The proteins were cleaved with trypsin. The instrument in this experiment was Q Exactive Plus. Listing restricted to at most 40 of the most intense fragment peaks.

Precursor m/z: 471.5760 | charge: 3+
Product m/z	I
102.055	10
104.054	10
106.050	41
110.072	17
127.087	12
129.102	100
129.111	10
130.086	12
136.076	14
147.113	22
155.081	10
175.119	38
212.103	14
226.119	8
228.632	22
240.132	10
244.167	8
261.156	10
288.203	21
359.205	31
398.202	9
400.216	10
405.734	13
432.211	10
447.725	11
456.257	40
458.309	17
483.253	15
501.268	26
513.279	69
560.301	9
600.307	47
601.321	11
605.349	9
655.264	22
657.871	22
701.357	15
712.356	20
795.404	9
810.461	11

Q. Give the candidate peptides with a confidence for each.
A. KLDGSPNTSGPPSR
Confidence in the match: near certain, 99%
Next best: none in contention

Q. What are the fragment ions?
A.
| m/z | ion |
|---|---|
| 127.09 | int(GP-CO) |
| 155.08 | int(GP) |
| 175.12 | y1 |
| 212.10 | int(PN) |
| 228.63 | y4(2+) |
| 359.21 | y3 |
| 398.20 | b8-H2O(2+) |
| 447.73 | y9-H2O(2+) |
| 456.26 | y4 |
| 483.25 | b5-H2O |
| 501.27 | b5 |
| 513.28 | y5 |
| 600.31 | y6 |
| 701.36 | y7 |
| 795.40 | b8-H2O |